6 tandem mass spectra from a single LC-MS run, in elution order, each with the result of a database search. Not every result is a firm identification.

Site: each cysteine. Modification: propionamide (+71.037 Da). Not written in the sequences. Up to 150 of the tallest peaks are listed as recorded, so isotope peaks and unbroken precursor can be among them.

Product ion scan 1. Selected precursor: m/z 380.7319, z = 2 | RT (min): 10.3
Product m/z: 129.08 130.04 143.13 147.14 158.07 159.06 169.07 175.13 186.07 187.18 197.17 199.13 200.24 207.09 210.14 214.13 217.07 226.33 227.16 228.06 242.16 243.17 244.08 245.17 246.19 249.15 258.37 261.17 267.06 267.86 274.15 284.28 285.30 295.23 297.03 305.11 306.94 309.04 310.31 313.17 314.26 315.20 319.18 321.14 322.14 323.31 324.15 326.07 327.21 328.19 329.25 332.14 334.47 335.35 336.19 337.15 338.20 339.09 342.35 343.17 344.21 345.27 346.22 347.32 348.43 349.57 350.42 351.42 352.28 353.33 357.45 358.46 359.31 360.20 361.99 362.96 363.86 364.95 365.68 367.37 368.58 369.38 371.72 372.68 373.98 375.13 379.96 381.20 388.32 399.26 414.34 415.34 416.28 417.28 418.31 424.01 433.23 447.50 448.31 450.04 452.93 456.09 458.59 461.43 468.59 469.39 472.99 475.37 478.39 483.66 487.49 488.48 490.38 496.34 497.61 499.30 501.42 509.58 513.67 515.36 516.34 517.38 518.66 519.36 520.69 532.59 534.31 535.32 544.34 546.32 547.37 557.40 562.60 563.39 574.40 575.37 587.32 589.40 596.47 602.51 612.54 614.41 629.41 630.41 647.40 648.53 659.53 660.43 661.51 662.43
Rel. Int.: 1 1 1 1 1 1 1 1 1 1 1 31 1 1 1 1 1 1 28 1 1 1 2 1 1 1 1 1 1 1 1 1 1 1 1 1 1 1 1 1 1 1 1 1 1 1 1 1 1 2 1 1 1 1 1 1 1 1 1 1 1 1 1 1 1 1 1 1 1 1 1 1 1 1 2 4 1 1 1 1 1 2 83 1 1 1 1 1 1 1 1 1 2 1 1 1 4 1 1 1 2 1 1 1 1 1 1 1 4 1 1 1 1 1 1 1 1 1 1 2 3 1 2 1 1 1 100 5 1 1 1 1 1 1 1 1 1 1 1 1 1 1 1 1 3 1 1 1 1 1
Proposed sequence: IITGTAGK (confidence 55%); IITATNK (confidence 15%)
More than one peptide fits the precursor and some of the fragments.
Peak labels under the best match: 199.13 is a2, 227.16 is b2, 328.19 is b3, 371.72 is precursor-H2O++, 433.23 is y5, 516.34 is y6-H2O, 517.38 is y6-H2O isotope, 534.31 is y6, 535.32 is y6 isotope, 647.40 is y7, 648.53 is y7 isotope

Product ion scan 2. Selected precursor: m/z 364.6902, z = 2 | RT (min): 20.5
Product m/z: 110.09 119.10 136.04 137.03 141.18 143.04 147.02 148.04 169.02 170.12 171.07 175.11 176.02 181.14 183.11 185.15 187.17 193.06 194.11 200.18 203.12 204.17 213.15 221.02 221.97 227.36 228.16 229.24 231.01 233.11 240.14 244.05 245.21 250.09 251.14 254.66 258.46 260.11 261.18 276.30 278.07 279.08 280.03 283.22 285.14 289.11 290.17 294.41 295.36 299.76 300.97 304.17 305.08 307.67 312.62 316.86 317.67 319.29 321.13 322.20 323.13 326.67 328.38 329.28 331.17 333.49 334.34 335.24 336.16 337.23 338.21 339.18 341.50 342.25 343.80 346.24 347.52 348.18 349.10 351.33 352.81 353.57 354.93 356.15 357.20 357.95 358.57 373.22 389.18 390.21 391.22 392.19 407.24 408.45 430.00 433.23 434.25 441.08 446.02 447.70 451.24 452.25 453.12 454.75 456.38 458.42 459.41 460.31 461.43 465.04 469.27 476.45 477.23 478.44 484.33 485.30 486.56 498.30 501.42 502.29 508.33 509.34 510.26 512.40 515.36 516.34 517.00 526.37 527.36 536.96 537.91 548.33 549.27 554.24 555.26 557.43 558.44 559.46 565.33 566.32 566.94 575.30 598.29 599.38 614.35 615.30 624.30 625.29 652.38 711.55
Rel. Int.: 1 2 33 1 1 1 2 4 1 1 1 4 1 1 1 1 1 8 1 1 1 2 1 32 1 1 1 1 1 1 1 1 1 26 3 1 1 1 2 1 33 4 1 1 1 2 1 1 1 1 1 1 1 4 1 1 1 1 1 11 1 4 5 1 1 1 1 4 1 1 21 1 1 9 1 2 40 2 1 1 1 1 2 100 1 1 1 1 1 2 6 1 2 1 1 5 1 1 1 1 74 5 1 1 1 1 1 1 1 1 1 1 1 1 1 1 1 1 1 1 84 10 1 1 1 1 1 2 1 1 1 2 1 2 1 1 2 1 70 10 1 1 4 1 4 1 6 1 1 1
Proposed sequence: unassigned

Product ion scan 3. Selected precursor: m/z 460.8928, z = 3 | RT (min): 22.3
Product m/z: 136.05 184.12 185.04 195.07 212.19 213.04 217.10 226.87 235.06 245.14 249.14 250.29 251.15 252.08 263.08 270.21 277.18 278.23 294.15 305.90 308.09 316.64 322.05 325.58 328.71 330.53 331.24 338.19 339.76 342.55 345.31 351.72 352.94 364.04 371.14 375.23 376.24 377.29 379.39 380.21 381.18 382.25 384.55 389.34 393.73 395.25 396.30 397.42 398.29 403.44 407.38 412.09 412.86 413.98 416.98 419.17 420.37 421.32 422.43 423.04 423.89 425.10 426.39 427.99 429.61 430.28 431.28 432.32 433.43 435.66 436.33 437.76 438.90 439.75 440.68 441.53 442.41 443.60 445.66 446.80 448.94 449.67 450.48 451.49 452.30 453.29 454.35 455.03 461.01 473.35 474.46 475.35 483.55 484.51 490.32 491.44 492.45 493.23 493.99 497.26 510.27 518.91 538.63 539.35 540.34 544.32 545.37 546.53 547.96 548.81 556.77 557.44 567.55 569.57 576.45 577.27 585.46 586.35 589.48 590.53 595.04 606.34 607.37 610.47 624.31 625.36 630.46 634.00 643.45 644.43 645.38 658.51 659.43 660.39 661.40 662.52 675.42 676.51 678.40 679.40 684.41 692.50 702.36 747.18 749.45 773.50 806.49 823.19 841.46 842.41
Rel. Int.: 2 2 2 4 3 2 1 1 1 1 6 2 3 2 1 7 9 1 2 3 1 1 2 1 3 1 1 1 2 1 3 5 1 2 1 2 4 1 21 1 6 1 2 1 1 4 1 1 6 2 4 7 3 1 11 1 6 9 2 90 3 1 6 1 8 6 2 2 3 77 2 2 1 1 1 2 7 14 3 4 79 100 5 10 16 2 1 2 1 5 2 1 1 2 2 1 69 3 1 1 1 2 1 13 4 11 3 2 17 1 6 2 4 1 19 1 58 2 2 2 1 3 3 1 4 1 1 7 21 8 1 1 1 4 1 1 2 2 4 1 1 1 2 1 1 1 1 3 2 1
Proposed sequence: NPGEPEFHQAVR (confidence 98%)
Modifications: none
Monoisotopic mass: 1379.6582 Da
Share of listed intensity explained: 34%
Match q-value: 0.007
Peak labels: 212.19 is b2, 251.15 is b3-H2O, 345.31 is y3, 379.39 is y6++, 398.29 is b4, 416.98 is y11-H2O+++, 423.04 is y11+++, 443.60 is y7++, 473.35 is y4, 492.45 is y8++, 547.96 is y9-H2O++, 576.45 is y10-H2O++, 585.46 is y10++, 624.31 is b6, 625.36 is b6 isotope

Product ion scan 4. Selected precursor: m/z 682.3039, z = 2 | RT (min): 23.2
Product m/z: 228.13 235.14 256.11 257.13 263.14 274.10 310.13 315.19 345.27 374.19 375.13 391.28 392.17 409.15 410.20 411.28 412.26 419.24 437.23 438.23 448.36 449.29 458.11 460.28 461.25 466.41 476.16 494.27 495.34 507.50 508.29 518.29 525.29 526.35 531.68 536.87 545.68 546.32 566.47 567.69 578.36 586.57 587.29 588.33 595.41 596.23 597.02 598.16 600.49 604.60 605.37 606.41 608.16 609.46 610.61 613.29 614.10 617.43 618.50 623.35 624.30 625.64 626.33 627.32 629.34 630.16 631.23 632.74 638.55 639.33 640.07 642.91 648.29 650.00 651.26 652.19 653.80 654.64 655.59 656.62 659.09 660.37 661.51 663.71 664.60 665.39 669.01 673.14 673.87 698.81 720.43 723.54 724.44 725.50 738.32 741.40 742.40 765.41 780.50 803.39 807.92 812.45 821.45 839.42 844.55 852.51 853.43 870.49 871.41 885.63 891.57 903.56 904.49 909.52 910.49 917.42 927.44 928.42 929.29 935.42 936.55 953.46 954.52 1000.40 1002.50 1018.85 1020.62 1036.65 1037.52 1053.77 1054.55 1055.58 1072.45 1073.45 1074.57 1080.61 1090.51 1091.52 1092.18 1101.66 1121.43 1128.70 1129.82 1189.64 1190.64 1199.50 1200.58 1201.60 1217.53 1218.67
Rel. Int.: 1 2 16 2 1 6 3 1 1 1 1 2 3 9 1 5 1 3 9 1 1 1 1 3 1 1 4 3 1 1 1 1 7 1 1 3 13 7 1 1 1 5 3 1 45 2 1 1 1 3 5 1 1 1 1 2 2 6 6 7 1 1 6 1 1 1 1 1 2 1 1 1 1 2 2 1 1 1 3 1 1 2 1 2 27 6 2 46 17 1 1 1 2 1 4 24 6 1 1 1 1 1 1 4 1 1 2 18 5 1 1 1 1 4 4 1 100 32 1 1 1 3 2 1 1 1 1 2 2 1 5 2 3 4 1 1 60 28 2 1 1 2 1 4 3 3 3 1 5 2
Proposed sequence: SSVYGEDTNTYK (confidence 99%)
Modifications: none
Monoisotopic mass: 1362.5939 Da
Share of listed intensity explained: 71%
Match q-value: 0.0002
Peak labels: 256.11 is b3-H2O, 274.10 is b3, 310.13 is y2, 409.15 is a4, 411.28 is y3, 412.26 is y3 isotope, 419.24 is b4-H2O, 437.23 is b4, 438.23 is b4 isotope, 476.16 is b5-H2O, 494.27 is b5, 495.34 is b5 isotope, 525.29 is y4, 526.35 is y4 isotope, 545.68 is y9++, 595.41 is y10++, 605.37 is b6-H2O, 606.41 is b6-H2O isotope, 623.35 is b6, 624.30 is b6 isotope, 626.33 is y5, 627.32 is y5 isotope, 673.14 is precursor-H2O++, 738.32 is b7, 741.40 is y6, 742.40 is y6 isotope, 839.42 is b8, 870.49 is y7, 871.41 is y7 isotope, 909.52 is y8-H2O, 927.44 is y8, 928.42 is y8 isotope, 953.46 is b9, 954.52 is b9 isotope, 1054.55 is b10, 1055.58 is b10 isotope, 1072.45 is y9-H2O, 1073.45 is y9-NH3, 1074.57 is y9-NH3 isotope, 1090.51 is y9, 1091.52 is y9 isotope, 1189.64 is y10, 1190.64 is y10 isotope, 1199.50 is b11-H2O, 1217.53 is b11, 1218.67 is b11 isotope

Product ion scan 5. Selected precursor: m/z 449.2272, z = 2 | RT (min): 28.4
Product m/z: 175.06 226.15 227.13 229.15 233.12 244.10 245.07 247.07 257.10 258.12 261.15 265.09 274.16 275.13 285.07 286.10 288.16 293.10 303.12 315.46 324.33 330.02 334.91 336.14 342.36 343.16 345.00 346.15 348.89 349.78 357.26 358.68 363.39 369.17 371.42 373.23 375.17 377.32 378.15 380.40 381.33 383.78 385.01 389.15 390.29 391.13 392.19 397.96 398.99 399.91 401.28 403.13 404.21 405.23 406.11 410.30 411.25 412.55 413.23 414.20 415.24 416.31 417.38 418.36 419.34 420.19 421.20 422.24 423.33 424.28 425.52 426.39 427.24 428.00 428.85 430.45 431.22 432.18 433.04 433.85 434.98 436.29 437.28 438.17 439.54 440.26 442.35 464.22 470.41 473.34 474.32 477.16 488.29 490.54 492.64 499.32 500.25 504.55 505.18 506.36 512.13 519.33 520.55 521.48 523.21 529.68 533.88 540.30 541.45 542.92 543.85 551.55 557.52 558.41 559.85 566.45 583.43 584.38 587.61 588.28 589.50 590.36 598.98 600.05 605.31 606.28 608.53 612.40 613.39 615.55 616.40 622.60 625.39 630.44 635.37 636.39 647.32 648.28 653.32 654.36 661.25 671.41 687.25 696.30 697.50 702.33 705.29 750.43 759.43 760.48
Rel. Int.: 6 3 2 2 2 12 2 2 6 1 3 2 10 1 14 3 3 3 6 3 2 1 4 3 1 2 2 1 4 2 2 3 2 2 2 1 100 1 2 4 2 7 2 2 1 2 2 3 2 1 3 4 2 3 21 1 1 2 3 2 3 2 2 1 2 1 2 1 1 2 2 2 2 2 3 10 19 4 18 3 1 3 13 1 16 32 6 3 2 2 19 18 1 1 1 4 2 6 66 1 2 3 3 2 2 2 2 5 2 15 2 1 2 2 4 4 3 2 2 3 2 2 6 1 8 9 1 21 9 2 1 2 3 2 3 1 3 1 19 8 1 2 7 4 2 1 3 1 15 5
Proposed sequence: EYMVTVR (confidence 80%)
Peak labels: 175.06 is y1, 257.10 is y2-NH3, 274.16 is y2, 293.10 is b2, 375.17 is y3, 406.11 is b3-H2O, 440.26 is precursor-H2O++, 474.32 is y4, 505.18 is b4-H2O, 506.36 is b4-H2O isotope, 523.21 is b4, 588.28 is y5-NH3, 605.31 is y5, 606.28 is b5-H2O, 705.29 is b6-H2O

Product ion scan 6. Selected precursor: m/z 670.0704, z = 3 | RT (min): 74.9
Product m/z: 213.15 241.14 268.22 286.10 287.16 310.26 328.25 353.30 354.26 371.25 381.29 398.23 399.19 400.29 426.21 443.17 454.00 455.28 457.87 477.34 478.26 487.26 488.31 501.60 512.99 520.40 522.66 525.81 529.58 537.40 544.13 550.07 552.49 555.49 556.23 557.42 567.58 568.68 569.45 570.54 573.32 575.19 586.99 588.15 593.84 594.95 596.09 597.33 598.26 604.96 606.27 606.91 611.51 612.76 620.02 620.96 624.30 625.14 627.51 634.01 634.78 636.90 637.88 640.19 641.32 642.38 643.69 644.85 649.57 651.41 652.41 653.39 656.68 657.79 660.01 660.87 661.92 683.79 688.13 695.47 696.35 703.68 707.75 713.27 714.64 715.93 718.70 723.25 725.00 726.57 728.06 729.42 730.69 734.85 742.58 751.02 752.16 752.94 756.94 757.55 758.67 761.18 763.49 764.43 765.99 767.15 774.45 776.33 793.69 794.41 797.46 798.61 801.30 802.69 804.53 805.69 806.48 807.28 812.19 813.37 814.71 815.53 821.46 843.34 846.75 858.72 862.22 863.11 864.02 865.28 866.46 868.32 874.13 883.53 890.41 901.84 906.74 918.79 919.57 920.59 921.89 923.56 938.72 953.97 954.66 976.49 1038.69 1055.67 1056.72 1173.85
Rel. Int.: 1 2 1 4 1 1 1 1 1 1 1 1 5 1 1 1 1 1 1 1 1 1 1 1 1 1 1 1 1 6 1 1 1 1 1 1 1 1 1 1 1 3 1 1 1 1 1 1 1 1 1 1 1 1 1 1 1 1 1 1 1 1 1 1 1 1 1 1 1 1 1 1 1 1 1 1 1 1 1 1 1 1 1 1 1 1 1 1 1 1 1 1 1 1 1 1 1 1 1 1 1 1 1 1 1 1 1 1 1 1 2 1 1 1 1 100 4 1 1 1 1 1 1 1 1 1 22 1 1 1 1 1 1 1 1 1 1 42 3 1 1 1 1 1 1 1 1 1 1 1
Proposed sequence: TALLPFVELARPIELIGR (confidence 90%)
Modifications: none
Monoisotopic mass: 2007.1881 Da
Share of listed intensity explained: 79%
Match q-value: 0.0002
Peak labels: 286.10 is b3, 399.19 is b4, 400.29 is b4 isotope, 537.40 is y14+++, 575.19 is y15+++, 797.46 is y7, 798.61 is y7 isotope, 805.69 is y14++, 862.22 is y15++, 918.79 is y16++

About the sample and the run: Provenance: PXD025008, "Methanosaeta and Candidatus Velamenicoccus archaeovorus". Sample details: run type: fraction series; organism: Methanosaeta and Candidatus Velamenicoccus archaeovorus (enrichment culture); material: cells; medium: methanogenic medium with limonene as carbon source; extract: 10 000 S pellet (10kS cells); fraction: gel slice 02. The digest was prepared with trypsin. How were the spectra acquired? On LTQ Orbitrap Velos, using CID. Low-resolution MS/MS; allow 0.5 m/z on fragment masses.